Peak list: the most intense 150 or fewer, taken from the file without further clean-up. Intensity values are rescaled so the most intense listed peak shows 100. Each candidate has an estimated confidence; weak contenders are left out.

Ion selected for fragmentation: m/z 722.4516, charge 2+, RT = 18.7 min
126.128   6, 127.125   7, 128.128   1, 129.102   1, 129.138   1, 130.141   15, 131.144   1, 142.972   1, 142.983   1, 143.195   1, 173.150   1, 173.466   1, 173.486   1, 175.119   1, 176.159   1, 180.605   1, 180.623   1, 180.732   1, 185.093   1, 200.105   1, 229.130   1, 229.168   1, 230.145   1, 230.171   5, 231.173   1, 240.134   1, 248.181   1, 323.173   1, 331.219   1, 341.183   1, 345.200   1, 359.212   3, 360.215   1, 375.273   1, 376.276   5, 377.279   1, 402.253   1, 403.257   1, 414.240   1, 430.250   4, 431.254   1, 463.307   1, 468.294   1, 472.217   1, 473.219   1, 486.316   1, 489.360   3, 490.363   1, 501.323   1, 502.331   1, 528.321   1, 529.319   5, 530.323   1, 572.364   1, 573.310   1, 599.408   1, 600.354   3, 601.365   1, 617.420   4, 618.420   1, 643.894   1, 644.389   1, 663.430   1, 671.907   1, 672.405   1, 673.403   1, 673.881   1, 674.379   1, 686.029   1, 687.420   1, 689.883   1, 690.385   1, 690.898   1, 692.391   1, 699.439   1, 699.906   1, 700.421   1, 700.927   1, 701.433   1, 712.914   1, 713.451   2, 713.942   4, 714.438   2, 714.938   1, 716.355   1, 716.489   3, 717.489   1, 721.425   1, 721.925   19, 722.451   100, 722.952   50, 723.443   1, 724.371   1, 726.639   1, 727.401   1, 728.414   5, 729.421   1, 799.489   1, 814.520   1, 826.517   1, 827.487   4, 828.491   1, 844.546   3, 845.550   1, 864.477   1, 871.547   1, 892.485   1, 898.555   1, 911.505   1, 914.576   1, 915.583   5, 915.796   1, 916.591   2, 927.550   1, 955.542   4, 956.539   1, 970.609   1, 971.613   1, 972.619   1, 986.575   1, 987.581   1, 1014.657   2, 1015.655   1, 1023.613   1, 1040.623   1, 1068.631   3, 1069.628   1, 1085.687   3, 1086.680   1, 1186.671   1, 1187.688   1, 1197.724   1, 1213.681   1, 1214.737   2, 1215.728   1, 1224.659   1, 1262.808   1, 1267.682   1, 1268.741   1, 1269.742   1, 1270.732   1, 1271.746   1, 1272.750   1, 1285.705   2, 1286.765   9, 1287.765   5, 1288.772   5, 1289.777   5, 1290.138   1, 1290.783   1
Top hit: (+229.16)-EAVAQVQIK(+229.16)
P(correct): 99%
Elemental formula: C59[13C]8H116N14[15N]2O18
Intensity explained: 77%
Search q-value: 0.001
Measured neutral mass: 1442.889 Da
Order not shown by the fragments: none
Annotated peaks: 722.451 (p^2); 722.952 (p^2 iso1); 130.141 (reporter ion); 127.125 (reporter ion); 126.128 (reporter ion); 915.583 (y(6)); 728.414 (b(5)); 376.276 (y(1)); 230.171 (cleaved tag); 529.319 (b(3)); 430.250 (b(2)); 617.420 (y(3)); 827.487 (b(6)); 713.942 (p-NH3^2); 955.542 (b(7)); 359.212 (b(1)); 600.354 (b(4)); 844.546 (y(5)); 716.489 (y(4)); 489.360 (y(2)); 1085.687 (y(8)); 1068.631 (b(8)); 1014.657 (y(7)); 714.438 (p-NH3^2 iso1); 916.591 (y(6) iso1); 713.451 (p-H2O^2); 828.491 (b(6) iso1); 956.539 (b(7) iso1); 501.323 (a(3)); 331.219 (a(1)); 618.420 (y(3) iso1); 729.421 (b(5) iso1); 700.421 (a(5)); 1069.628 (b(8) iso1); 1015.655 (y(7) iso1); 402.253 (a(2)); 530.323 (b(3) iso1); 845.550 (y(5) iso1); 799.489 (a(6)); 717.489 (y(4) iso1); 377.279 (y(1) iso1); 927.550 (a(7)); 129.138 (reporter ion); 128.128 (reporter ion); 431.254 (b(2) iso1); 131.144 (reporter ion); 572.364 (a(4)); 490.363 (y(2) iso1); 231.173 (cleaved tag iso1); 714.938 (p-NH3^2 iso2); 360.215 (b(1) iso1); 200.105 (AQ internal); 898.555 (y(6)-NH3); 403.257 (a(2) iso1); 599.408 (y(3)-H2O); 502.331 (a(3) iso1)

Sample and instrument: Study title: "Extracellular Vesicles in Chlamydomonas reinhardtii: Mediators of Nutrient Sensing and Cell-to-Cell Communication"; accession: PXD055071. Taxonomy: Chlamydomonas reinhardtii. Protease used: trypsin. The peptide ions were fragmented by HCD; the mass spectrometer was Orbitrap Fusion.